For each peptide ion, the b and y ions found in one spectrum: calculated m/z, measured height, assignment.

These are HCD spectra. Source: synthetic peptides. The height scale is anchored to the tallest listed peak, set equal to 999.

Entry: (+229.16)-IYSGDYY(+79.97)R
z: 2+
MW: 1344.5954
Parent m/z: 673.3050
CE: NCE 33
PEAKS
m/z: 175.119; Int: 519 y1,
m/z: 343.254; Int: 689 b1,
m/z: 418.149; Int: 50 y2,
m/z: 506.318; Int: 280 b2,
m/z: 581.212; Int: 999 y3,
m/z: 593.350; Int: 130 b3,
m/z: 650.371; Int: 50 b4,
m/z: 696.239; Int: 30 y4,
m/z: 753.260; Int: 90 y5,
m/z: 765.398; Int: 759 b5,
m/z: 840.292; Int: 150 y6,
m/z: 928.461; Int: 180 b6,
m/z: 1003.356; Int: 250 y7,
m/z: 1171.491; Int: 100 b7

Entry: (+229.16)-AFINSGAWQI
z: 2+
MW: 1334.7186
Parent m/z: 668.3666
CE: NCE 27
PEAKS
m/z: 260.160; Int: 160 y2,
m/z: 301.207; Int: 10 b1,
m/z: 446.240; Int: 100 y3,
m/z: 448.276; Int: 20 b2,
m/z: 561.360; Int: 60 b3,
m/z: 675.403; Int: 70 b4,
m/z: 762.435; Int: 40 b5,
m/z: 819.456; Int: 120 b6,
m/z: 890.493; Int: 999 b7,
m/z: 1076.573; Int: 300 b8,
m/z: 1204.631; Int: 10 b9

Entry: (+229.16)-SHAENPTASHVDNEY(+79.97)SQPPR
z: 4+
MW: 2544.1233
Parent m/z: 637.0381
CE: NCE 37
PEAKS
m/z: 175.119; Int: 340 y1,
m/z: 227.634; Int: 879 b2++,
m/z: 263.153; Int: 549 b3++,
m/z: 272.172; Int: 120 y2,
m/z: 317.202; Int: 260 b1,
m/z: 327.674; Int: 639 b4++,
m/z: 369.224; Int: 919 y3,
m/z: 384.696; Int: 699 b5++,
m/z: 454.261; Int: 999 b2,
m/z: 525.298; Int: 410 b3,
m/z: 584.315; Int: 270 y5,
m/z: 654.341; Int: 280 b4,
m/z: 711.296; Int: 110 y11++,
m/z: 768.384; Int: 450 b5,
m/z: 827.345; Int: 220 y6,
m/z: 840.854; Int: 150 y14++,
m/z: 889.381; Int: 220 y15++,
m/z: 1070.430; Int: 300 y8,
m/z: 1185.457; Int: 380 y9,
m/z: 1284.526; Int: 200 y10

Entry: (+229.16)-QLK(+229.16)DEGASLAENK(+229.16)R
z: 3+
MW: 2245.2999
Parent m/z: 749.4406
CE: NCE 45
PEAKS
m/z: 175.119; Int: 869 y1,
m/z: 266.692; Int: 40 y2++,
m/z: 323.714; Int: 40 y3++,
m/z: 358.229; Int: 999 b1,
m/z: 414.789; Int: 40 b3++,
m/z: 471.313; Int: 230 b2,
m/z: 472.302; Int: 270 b4++,
m/z: 532.377; Int: 110 y2,
m/z: 536.824; Int: 120 b5++,
m/z: 565.335; Int: 160 b6++,
m/z: 600.853; Int: 90 b7++,
m/z: 644.369; Int: 180 b8++,
m/z: 646.420; Int: 220 y3,
m/z: 652.362; Int: 60 y10++,
m/z: 775.462; Int: 50 y4,
m/z: 846.500; Int: 150 y5,
m/z: 888.504; Int: 100 y12++,
m/z: 943.598; Int: 160 b4,
m/z: 1046.616; Int: 130 y7,
m/z: 1174.674; Int: 190 y9,
m/z: 1303.717; Int: 170 y10,
m/z: 1418.744; Int: 70 y11